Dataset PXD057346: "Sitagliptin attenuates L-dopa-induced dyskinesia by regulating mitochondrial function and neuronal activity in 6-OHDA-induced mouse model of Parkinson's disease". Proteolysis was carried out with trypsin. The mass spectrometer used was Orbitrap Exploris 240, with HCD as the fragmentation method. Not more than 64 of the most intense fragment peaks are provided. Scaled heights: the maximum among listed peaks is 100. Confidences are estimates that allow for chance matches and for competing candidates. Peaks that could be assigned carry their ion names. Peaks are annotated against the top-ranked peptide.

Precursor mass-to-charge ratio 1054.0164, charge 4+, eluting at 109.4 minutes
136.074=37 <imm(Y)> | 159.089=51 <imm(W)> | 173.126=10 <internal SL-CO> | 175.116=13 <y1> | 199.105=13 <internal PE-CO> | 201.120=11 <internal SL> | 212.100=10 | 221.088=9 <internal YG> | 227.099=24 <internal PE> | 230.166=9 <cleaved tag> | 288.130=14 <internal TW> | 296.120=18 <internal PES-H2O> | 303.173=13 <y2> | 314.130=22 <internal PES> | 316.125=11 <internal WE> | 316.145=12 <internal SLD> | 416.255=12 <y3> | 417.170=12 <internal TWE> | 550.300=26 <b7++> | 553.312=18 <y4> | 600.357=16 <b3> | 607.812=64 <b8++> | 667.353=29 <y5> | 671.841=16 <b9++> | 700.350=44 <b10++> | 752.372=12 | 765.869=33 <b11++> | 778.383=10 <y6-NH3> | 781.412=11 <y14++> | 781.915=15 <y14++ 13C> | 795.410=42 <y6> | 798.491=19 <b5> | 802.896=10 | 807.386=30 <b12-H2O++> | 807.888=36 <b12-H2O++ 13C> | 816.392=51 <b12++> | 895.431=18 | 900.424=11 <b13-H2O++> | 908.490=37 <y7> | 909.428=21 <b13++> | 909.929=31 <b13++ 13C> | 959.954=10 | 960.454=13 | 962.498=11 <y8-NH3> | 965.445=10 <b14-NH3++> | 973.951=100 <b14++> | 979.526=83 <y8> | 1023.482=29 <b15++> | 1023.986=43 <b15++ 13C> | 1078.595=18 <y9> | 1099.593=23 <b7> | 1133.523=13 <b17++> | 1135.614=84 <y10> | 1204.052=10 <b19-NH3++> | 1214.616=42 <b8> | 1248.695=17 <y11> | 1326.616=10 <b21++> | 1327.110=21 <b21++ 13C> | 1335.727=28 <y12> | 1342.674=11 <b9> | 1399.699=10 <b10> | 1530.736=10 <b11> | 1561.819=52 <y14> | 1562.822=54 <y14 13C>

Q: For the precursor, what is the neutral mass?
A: 4212.036 Da, where the mass equals 4 times (m/z − 1.00728).

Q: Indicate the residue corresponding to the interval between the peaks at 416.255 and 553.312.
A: With a residue mass of 137.059, histidine (H) matches the gap of 137.057.

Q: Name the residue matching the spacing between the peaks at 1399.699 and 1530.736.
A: The observed gap, 131.037, agrees with the residue mass of methionine (M), 131.040.

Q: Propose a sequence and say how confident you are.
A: (+229.16)-VRDVVWDDQGMTWEVYGASLDPESLGVAIQNHLQR [almost certain, 99%]

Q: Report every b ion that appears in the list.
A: b3, b5, b7, b8, b9, b10, b11, b12, b13, b14, b15, b17 and b21.

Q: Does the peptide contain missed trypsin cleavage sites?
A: 1, on the C-terminal side of R2.

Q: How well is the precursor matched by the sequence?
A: The mass error is -12.7 ppm, as the calculated m/z is 1054.0298.

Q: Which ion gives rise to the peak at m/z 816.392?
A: Ion: b12++. m/z: 816.392. Corresponds to the first 12 residues (VRDVVWDDQGMT), charge 2+.